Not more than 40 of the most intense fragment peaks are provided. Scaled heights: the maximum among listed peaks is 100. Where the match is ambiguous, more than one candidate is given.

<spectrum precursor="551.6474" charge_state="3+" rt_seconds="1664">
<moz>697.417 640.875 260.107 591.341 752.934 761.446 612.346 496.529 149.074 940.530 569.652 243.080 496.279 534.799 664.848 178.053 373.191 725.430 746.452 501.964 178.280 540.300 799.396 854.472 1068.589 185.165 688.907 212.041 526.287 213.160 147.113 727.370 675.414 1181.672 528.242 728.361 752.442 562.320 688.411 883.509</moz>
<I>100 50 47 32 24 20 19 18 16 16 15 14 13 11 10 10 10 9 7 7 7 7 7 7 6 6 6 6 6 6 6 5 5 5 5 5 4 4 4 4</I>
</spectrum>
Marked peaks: y1 = 147.11, y6 = 675.41, y7 = 746.45, y8 = 883.51, y9 = 940.53, y10 = 1068.59, y10^2 = 534.80, y11 = 1181.67, y11^2 = 591.34, y12^2 = 640.88, y13^2 = 697.42, y14^2 = 761.45, b2 = 260.11, b3 = 373.19, y10-NH3^2 = 526.29, y13-H2O^2 = 688.41, y13-NH3^2 = 688.91, y14-H2O^2 = 752.44, y14-NH3^2 = 752.93, b2-NH3 = 243.08, int(IV-CO) = 185.17, int(IV) = 213.16
Matches:
- MQIVLQGHATRVTAK (prob. 99%)
Monoisotopic mass: 1651.9192 Da
Mass error: +0.7 ppm
Backbone bonds with an ion: 10 of 14
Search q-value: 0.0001
Protein: Zinc finger protein 143 (ZNF143, P52747)

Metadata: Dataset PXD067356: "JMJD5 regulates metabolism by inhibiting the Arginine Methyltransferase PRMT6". The study covers Homo sapiens and Mus musculus. Sample details: genotype: JMJD5 wild type. Proteolytic enzyme: trypsin. The instrument in this experiment was Orbitrap Fusion Lumos; ions were fragmented by HCD.